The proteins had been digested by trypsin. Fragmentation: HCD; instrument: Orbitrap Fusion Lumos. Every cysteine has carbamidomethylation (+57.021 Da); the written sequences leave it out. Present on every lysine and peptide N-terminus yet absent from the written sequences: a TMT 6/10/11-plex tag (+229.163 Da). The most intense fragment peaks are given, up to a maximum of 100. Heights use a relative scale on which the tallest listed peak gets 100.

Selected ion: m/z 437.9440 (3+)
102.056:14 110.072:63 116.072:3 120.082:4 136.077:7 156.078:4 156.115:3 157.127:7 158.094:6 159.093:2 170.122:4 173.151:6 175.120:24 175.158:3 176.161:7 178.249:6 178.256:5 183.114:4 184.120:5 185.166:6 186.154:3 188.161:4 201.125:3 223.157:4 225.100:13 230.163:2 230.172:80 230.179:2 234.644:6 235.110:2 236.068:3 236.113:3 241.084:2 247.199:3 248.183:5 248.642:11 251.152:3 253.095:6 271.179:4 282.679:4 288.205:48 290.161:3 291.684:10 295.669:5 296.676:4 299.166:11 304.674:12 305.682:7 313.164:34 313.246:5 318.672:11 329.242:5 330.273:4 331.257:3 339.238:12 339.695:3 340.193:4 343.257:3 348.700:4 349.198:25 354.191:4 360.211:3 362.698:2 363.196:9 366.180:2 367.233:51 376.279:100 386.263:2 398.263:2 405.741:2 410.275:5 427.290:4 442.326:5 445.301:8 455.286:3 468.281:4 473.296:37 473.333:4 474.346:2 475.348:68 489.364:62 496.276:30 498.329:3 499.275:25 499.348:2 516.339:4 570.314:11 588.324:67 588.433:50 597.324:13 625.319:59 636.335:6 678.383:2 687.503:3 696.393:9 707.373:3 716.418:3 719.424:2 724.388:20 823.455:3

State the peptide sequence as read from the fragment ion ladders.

In neutral form, the 3+ precursor at m/z 437.9440 has a mass of 1310.810 Da.

Here is the y series, read from the C-terminus and starting from water plus a proton (19.018):
y1 376.279: +357.261 = K(+229.16)
y2 489.364: +113.085 = L/I
y3 588.433: +99.069 = V
y4 687.503: +99.070 = V
Going from the last y ion to the whole peptide (MH+): 624.31 = an unresolved gap

From a start of one proton (1.007), the b ions read from the N-terminal end:
b1 367.233: +366.226 = H with the terminal +229.16
b2 496.276: +129.043 = tentatively E
b3 625.319: +129.043 = E
b4 724.388: +99.069 = V
b5 823.455: +99.067 = V
(MH+ - H2O) less the final b ion: 470.35 = a gap consistent with K(+229.16) + L/I

These singly charged ions give only part of the sequence: H[129.043]EVVLK. L stands for leucine or isoleucine, which have the same mass.

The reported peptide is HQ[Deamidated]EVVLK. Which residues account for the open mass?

Q[Deamidated] weighs 129.043, for the gap of 129.043.
Peptide mass: 1310.796 Da (calculated).

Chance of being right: 98%
Peak annotations: y(1) (376.279) | tag ion (230.172) | Imm-H (110.072) | y(2) (489.364) | b(3) (625.319) | b(1) (367.233) | y(3) (588.433) | y(6)^2 (473.296) | b(3)^2 (313.164) | b(2) (496.276) | b(4) (724.388) | Imm-E (102.056) | a(3) (597.324) | a(1) (339.238) | b(2)^2 (248.642) | a(4) (696.393) | b(1)^2 (184.120) | a(2) (468.281) | b(5) (823.455) | y(4) (687.503) | b(4)^2 (362.698)